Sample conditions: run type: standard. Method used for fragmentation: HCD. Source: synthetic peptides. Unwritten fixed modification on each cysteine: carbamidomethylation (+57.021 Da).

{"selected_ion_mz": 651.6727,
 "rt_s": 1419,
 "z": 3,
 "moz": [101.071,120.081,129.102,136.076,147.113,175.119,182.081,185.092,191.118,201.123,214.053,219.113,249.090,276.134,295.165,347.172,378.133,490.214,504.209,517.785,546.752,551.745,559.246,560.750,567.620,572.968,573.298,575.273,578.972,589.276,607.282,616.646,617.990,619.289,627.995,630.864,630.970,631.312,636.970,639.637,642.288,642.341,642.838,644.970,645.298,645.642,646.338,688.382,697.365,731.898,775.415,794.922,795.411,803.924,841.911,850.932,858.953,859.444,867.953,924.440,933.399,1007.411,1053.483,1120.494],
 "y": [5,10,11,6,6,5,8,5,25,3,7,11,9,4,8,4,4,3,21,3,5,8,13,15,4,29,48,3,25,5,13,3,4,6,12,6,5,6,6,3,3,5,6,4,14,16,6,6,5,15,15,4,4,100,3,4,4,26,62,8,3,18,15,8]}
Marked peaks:
m/z 101.071: imm Q
m/z 120.081: imm F
m/z 175.119: y1
m/z 191.118: a2
m/z 201.123: VT internal
m/z 219.113: b2
m/z 276.134: FQ internal
m/z 347.172: b3
m/z 517.785: y8²⁺
m/z 578.972: y15³⁺
m/z 627.995: y16³⁺
m/z 630.864: y10²⁺
m/z 688.382: y11²⁺
m/z 731.898: y12²⁺
m/z 775.415: y13²⁺
m/z 794.922: y14-H2O²⁺
m/z 795.411: y14-NH3²⁺
m/z 803.924: y14²⁺
m/z 858.953: y15-H2O²⁺
m/z 859.444: y15-NH3²⁺
m/z 867.953: y15²⁺
Candidate: AFQGSSDLIRHQVTHTR - 99%
Mods: none
Theoretical neutral mass: 1951.9977 Da
Mass error: -0.7 ppm
Explained intensity: 47%
Measured neutral mass: 1951.996 Da